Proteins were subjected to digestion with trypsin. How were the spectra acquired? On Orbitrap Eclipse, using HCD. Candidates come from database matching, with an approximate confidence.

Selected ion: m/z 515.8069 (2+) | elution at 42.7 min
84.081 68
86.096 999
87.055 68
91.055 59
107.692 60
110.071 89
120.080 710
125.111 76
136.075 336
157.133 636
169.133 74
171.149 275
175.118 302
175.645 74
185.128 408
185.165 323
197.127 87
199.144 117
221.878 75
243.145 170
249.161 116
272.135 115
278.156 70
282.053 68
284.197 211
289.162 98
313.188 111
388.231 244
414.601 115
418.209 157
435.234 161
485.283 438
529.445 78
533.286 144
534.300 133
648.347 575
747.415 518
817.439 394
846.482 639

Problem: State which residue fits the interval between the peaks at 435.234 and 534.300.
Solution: Gap 99.066: valine (V), residue mass 99.068.

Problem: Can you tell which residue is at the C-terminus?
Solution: That is arginine (R).

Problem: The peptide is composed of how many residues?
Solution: Peptide length = 9 residues.

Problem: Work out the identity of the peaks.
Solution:
* 86.096 = imm(L/I)
* 846.482 = y7
* 157.133 = a2
* 648.347 = y5
* 747.415 = y6
* 185.128 = b2
* 136.075 = imm(Y)
* 175.118 = y1
* 171.149 = internal VV-28
* 284.197 = b3
* 435.234 = y3
* 418.209 = y3-17
* 534.300 = y4
* 199.144 = internal VV
* 313.188 = internal VVN
* 197.127 = internal VP
* 169.133 = internal VP-28
* 87.055 = imm(N)

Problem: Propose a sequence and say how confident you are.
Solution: {"AIVVNVPYR": "99%"}

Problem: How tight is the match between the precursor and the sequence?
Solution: Computed m/z 515.8058, giving +2.1 ppm error.

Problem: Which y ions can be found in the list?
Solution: y1, y3, y4, y5, y6 and y7.